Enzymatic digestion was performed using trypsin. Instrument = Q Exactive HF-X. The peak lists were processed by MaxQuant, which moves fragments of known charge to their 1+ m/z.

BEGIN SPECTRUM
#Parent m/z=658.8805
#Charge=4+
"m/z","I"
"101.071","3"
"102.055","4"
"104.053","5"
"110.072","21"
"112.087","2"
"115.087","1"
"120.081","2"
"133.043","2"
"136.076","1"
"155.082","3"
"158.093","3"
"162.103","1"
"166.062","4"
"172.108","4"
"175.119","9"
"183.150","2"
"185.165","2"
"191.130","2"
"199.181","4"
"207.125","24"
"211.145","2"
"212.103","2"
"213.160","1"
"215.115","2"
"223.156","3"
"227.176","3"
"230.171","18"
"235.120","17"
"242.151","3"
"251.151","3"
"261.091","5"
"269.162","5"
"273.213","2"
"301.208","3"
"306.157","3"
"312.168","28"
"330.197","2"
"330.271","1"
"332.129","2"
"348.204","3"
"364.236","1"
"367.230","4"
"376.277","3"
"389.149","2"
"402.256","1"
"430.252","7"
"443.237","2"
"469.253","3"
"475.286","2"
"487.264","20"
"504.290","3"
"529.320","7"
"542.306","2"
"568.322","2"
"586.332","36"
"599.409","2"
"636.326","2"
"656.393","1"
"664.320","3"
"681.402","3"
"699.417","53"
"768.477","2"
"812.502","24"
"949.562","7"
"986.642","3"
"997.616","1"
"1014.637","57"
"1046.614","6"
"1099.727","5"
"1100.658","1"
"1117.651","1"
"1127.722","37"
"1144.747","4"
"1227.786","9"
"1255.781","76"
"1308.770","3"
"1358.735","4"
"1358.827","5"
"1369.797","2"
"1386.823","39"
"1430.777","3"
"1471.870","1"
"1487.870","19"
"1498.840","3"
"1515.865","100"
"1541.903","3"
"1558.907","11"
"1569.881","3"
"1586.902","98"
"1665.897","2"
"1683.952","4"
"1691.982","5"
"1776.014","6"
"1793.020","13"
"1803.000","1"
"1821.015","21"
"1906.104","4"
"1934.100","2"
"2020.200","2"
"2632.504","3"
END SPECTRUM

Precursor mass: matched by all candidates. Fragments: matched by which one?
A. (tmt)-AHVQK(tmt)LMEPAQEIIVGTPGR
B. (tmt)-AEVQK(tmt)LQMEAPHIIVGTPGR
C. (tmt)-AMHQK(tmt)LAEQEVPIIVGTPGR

Option B: (tmt)-AEVQK(tmt)LQMEAPHIIVGTPGR.

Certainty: near certain
Fragment assignments:
b9	1515.865
b10	1586.902
b7	1255.781
b5	1014.637
y7	699.417
b8	1386.823
b6	1127.722
y6	586.332
y3-NH3	312.168
int PH-CO	207.125
y8	812.502
b12	1821.015
imm. H	110.072
y5	487.264
a9	1487.870
whole tag	230.171
int PH	235.120
a12	1793.020
a10	1558.907
y1	175.119
a7	1227.786
b3	529.320
y9	949.562
b2	430.252
y10	1046.614
a8	1358.827
a6	1099.727
int ME	261.091
imm. M	104.053
b11	1683.952
a13	1906.104
imm. E	102.055
int II-CO	199.181
int LQ	242.151
a5	986.642
b10-NH3	1569.881
int HI	251.151
y7-H2O	681.402
int HI-CO	223.156
imm. Q	101.071
int PHI	348.204
b1	301.208
parent	2632.504
y5-H2O	469.253
int II	227.176
b9-NH3	1498.840
int PG	155.082
int APH	306.157
y1-NH3	158.093
b13	1934.100
int QK(tmt)L	599.409
imm. R-NH3	112.087
b8-NH3	1369.797
int IV-CO	185.165
int MEA	332.129
y9++	475.286
y6-H2O	568.322
y2-NH3	215.115
int QME	389.149
a1	273.213
b12-H2O	1803.000
y11	1117.651
b5-NH3	997.616
int IV	213.160
int HII	364.236
a2	402.256